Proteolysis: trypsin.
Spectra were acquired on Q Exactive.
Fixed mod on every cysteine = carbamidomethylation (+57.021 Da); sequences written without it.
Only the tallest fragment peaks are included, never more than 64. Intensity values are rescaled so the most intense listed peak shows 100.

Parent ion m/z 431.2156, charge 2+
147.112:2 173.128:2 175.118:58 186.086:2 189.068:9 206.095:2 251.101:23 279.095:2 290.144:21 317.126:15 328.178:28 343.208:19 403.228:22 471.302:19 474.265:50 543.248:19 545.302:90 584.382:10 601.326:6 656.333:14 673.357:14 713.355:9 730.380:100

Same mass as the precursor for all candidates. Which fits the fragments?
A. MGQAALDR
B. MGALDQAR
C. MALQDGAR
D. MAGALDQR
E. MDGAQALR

Option A: MGQAALDR.

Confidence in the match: 0.99
Identified fragments:
175.118: y1
186.086: int(GQ)
189.068: b2
290.144: y2
317.126: b3
328.178: y6-H2O²⁺
403.228: y3
474.265: y4
545.302: y5
656.333: y6-NH3
673.357: y6
713.355: y7-NH3
730.380: y7